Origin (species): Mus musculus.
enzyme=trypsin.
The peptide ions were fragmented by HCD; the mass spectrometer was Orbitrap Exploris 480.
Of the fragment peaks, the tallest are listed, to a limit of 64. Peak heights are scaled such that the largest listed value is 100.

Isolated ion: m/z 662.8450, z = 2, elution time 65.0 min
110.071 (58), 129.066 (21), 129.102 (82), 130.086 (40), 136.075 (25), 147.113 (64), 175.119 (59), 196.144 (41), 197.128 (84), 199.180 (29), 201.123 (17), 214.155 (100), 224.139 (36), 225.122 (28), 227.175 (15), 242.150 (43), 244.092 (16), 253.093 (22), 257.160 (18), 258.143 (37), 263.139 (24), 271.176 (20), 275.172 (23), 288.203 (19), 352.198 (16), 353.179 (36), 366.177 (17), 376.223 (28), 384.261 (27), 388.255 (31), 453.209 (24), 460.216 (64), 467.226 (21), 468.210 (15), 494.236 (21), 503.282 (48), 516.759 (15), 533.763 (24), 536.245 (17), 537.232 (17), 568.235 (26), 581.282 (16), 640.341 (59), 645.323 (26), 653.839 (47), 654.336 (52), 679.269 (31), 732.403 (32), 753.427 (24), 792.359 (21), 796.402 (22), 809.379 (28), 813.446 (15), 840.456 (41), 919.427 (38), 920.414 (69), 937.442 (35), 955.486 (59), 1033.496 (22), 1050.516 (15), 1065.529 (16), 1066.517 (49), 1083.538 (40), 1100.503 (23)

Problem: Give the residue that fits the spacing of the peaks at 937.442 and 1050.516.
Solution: The residue matching the gap of 113.074 is leucine or isoleucine (L/I), residue mass 113.084.

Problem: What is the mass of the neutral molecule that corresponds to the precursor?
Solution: Take the m/z, subtract 1.00728, multiply what remains by 2, and you get 1323.675 Da.

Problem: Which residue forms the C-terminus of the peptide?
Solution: K = lysine.

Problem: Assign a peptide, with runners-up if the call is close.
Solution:
  QLQDSLHDLQK (0.99)

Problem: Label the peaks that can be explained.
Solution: 110.07: imm H, 129.10: y1-H2O, 130.09: y1-NH3, 147.11: y1, 201.12: int(SL), 214.16: a2, 224.14: b2-H2O, 225.12: b2-NH3, 242.15: b2, 244.09: int(QD), 253.09: int(HD), 257.16: y2-H2O, 258.14: y2-NH3, 275.17: y2, 352.20: b3-H2O, 353.18: b3-NH3, 366.18: int(LHD), 388.26: y3, 453.21: int(DSLH), 460.22: b8-H2O++, 467.23: b4-H2O, 468.21: b4-NH3, 494.24: int(HDLQ), 503.28: y4, 516.76: b9-H2O++, 533.76: y9-NH3++, 581.28: b10-NH3++, 640.34: y5, 653.84: parent-H2O++, 654.34: parent-NH3++, 753.43: y6, 840.46: y7, 919.43: b8-H2O, 920.41: b8-NH3, 937.44: b8, 955.49: y8, 1033.50: b9-NH3, 1050.52: b9, 1065.53: y9-H2O, 1066.52: y9-NH3, 1083.54: y9